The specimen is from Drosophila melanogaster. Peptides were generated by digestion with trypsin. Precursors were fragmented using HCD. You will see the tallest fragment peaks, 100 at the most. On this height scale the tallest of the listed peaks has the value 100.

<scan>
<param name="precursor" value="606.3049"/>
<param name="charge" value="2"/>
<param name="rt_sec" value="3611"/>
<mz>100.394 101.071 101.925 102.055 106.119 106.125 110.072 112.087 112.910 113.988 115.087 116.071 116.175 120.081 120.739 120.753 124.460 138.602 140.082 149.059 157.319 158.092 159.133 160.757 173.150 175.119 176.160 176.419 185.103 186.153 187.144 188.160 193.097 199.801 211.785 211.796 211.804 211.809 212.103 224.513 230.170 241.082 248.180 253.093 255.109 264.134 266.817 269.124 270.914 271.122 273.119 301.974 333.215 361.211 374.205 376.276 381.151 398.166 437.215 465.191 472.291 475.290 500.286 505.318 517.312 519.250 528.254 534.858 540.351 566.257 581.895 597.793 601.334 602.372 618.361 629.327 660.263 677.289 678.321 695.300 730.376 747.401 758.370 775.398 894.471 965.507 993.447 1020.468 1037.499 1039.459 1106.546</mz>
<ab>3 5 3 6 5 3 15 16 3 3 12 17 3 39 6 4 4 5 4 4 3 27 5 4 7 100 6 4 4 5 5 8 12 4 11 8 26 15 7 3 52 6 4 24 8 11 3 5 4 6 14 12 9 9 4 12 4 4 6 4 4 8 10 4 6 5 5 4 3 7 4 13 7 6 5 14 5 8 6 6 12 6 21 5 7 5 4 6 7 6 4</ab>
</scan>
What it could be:
1. (+229.16)-MREEFDR (fairly confident)
Modified residues: a TMT 6/10/11-plex tag on the N-terminus
Calculated mass: 1210.5967 Da
Precursor mass error: -1.2 ppm
Bond coverage: 5 of 6
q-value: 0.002
Source protein: Cleavage and polyadenylation specificity factor subunit 5 (Cpsf5, Q0E8G6)
Residues: 77-83
Fragment matches: 102.055 (imm(E)) | 112.087 (imm(R-NH3)) | 120.081 (imm(F)) | 158.092 (y1-NH3) | 175.119 (y1) | 230.170 (intact tag) | 273.119 (y2-NH3) | 333.215 (a1) | 361.211 (b1) | 437.215 (y3) | 500.286 (b2-NH3) | 517.312 (b2) | 519.250 (b6 2+) | 566.257 (y4) | 597.793 (precursor-NH3 2+) | 618.361 (a3) | 629.327 (b3-NH3) | 677.289 (y5-H2O) | 695.300 (y5) | 747.401 (a4) | 758.370 (b4-NH3) | 775.398 (b4) | 1020.468 (b6-NH3) | 1037.499 (b6)